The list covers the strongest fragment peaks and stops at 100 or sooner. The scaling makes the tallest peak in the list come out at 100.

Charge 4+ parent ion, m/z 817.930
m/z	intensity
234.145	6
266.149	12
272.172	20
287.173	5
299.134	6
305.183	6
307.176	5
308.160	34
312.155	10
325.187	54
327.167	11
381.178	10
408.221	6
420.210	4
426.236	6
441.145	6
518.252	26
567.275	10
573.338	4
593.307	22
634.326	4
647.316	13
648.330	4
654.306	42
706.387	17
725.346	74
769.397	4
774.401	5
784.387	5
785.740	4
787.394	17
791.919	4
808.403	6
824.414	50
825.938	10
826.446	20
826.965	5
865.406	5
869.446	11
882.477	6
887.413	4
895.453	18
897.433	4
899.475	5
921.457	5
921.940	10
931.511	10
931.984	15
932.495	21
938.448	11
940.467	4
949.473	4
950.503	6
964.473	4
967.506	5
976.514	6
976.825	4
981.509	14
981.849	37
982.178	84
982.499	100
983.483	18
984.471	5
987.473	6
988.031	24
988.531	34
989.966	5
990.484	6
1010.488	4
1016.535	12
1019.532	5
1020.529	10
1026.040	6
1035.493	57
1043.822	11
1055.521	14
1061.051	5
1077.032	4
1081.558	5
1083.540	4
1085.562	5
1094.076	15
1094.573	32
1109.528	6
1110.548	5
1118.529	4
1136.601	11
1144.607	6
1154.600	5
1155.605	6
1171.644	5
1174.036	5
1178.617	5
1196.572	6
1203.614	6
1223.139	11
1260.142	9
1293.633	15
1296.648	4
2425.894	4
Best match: NPLPSAAVLKEEMRPEVLPDVSAVASFDASK at M+1 (0.20) or NPLPSAAVLKEEMR(+0.98)PEVLPDVSAVASFDASK (0.10)
Precursor neutral mass: 3267.691 Da (M+1 peak)
Fragment matches (first sequence): {"y10": 982.499, "y28^3+ isotope": 982.178, "y7": 725.346, "b3": 325.187, "y8": 824.414, "y6": 654.306, "y28^3+": 981.849, "b18^2+ isotope": 988.531, "b3-NH3": 308.160, "b20^2+ isotope": 1094.573, "b18^2+": 988.031, "y9": 895.453, "y13": 1293.633, "b20^2+": 1094.076, "y13^2+": 647.316, "int(PSAA)": 327.167, "b17^2+": 931.511, "int(PDV)": 312.155, "y5": 567.275, "y12": 1196.572, "y2": 234.145, "int(PSAAV)": 426.236, "y3": 305.183, "b20-NH3^2+": 1085.562, "b22-NH3^2+": 1178.617, "y11": 1081.558, "y3-H2O": 287.173, "y29^3+": 1019.532, "b3-H2O": 307.176, "y4": 420.210, "b7-NH3": 634.326, "y27^3+": 949.473, "y10-H2O": 964.473}

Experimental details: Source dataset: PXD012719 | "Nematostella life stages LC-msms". Organism of origin: Nematostella vectensis. The protease used was trypsin. Note that the data were acquired on Q Exactive with HCD fragmentation.